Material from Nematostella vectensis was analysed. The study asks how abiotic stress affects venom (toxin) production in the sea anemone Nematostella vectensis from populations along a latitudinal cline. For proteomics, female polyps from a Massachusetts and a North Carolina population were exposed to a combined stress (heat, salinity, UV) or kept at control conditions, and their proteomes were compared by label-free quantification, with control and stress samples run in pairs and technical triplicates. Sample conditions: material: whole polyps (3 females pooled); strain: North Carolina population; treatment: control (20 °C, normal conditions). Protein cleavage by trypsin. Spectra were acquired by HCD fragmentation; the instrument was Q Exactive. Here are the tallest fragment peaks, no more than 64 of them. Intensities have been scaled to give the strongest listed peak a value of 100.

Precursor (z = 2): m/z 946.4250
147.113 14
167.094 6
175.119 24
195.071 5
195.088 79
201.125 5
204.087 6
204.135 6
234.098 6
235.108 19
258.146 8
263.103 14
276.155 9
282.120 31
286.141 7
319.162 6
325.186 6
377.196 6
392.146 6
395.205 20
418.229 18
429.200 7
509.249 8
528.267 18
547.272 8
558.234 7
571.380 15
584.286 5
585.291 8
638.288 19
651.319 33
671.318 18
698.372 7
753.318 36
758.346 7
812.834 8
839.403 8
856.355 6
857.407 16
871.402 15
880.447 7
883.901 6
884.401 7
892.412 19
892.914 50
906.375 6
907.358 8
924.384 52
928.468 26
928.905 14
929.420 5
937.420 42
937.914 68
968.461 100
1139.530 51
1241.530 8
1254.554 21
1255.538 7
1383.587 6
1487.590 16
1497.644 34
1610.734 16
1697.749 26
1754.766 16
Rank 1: HGSINEDGNPGYGGSQFR
Reliability: 99%
Mods: none; Molecular formula: C79H114N26O29; Matched intensity: 64%; Bond coverage: 11 of 17; Protein: Uncharacterized protein (NEMVEDRAFT_v1g243682, A7S917); Organism: Nematostella vectensis
Fragment annotation:
175.12  y1
651.32  y6
871.40  y8
968.46  y9
1139.53  y11
1254.55  y12
1383.59  y13
1497.64  y14
1610.73  y15
1697.75  y16
1754.77  y17
195.09  b2
282.12  b3
395.21  b4
509.25  b5
638.29  b6
753.32  b7
924.38  b9
1241.53  b12
377.20  b4-H2O
906.38  b9-H2O
907.36  b9-NH3
167.09  a2
937.42  precursor-H2O 2+
937.91  precursor-NH3 2+
201.13  SI internal
258.15  GSI internal